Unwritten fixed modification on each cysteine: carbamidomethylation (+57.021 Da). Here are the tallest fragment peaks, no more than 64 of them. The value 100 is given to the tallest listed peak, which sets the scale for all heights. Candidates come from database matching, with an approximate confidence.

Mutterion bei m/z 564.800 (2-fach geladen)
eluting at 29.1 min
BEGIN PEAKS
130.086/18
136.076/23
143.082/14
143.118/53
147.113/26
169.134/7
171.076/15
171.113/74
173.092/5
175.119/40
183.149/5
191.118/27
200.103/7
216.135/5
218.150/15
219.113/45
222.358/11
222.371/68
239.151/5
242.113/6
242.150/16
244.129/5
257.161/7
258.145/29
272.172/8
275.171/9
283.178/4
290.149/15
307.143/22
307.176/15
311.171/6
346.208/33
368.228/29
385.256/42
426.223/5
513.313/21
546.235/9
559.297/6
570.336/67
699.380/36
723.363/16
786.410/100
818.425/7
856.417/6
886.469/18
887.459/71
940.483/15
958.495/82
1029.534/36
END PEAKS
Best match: VAATSEGQPIR (fairly high, 90%)
Theoretical neutral mass: 1127.5935 Da
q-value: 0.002
Protein: alcohol dehydrogenase (KK1_005794, A0A151U1P5)
Protein positions: 5-15
Species: Cajanus cajan
Precursor neutral mass: 1127.585 Da
Residues the ladder does not order: P9-I10
Peaks accounted for:
mz,ion
143.082,internal-AA
143.118,a2
171.113,b2
173.092,internal-AT
175.119,y1
242.150,b3
244.129,internal-AAT
368.228,y3-17
385.256,y3
513.313,y4
570.336,y5
699.380,y6
786.410,y7
887.459,y8
940.483,y9-18
958.495,y9
1029.534,y10

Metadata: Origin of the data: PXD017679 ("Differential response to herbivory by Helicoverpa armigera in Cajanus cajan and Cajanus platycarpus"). The sample was taken from Cajanus cajan. Digest: trypsin. Recorded on Q Exactive HF.